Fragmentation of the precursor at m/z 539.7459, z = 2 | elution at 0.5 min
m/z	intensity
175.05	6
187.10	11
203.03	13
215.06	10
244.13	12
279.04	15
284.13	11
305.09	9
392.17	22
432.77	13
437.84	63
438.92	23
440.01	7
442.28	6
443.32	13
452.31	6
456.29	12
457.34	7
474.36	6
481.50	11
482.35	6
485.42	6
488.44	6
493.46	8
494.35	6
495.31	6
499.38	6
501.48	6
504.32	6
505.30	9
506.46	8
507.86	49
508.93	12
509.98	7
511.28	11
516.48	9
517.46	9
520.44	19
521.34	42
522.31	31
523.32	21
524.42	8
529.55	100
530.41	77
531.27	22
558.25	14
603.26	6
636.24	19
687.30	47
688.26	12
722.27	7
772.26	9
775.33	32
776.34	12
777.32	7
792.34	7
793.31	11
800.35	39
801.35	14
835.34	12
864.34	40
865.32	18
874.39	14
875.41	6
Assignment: MM(ox)LEDAQPK, 0.75; or M(ox)MLEDAQPK, 0.20
Positional isomers that this scan does not fully resolve.
Precursor neutral mass: 1077.477 Da
What each peak is (best match):
| m/z | ion |
|---|---|
| 244.13 | y2 |
| 443.32 | y4 |
| 558.25 | y5 |
| 687.30 | y6 |
| 800.35 | y7 |
| 474.36 | y8^2 |
| 279.04 | b2 |
| 392.17 | b3 |
| 521.34 | b4 |
| 636.24 | b5 |
| 835.34 | b7 |
| 688.26 | y6+i |
| 801.35 | y7+i |

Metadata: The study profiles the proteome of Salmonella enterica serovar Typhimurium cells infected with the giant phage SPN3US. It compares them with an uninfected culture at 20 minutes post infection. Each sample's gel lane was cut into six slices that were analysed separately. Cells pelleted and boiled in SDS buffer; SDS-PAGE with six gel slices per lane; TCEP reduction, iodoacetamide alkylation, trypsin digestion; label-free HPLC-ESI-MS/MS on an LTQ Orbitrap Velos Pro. Enzyme used for proteolysis: trypsin. These spectra were measured on LTQ Orbitrap Velos. MS2 resolution: low (0.5 m/z tolerance).